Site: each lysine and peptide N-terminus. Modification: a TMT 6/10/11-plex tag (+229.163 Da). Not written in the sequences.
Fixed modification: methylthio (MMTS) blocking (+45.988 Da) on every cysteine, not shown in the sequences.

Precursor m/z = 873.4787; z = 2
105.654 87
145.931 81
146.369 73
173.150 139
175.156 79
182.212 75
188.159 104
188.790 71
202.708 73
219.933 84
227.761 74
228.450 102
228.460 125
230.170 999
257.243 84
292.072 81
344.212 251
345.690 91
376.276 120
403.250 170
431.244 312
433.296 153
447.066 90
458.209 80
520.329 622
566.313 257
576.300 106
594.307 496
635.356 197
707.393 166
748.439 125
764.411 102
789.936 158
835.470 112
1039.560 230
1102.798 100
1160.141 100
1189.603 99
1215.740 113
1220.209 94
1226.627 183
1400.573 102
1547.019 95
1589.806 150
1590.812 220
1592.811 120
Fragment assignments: 376.276 -> y1 +K, 433.296 -> y2 +G, 520.329 -> y3 +S, 635.356 -> y4 +D, 748.439 -> y5 +L, 835.470 -> y6 +S, 1039.560 -> y8 +GF, 344.212 -> b1 +N, 431.244 -> b2 +S, 594.307 -> b3 +Y, 707.393 -> b4 +L, 764.411 -> b5 +G, 1226.627 -> b9, 576.300 -> b3-H2O, 403.250 -> a2, 566.313 -> a3, 230.170 -> intact tag
Leading candidate: NSYLGFSLDSGK
Confidence: moderate
Competing matches: NSYLGFSIDSGK - very weak
Neutral mass: 1744.943 Da

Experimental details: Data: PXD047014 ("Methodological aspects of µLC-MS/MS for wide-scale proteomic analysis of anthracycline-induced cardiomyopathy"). The origin of the sample is Oryctolagus cuniculus. Recorded for this sample: strain: New Zealand White; material: left ventricular myocardium; tmt channels: daunorubicin-treated and saline control, 3 animals each. The protein sample was treated with trypsin for digestion. The measurements used Q Exactive as the mass spectrometer and HCD for fragmentation.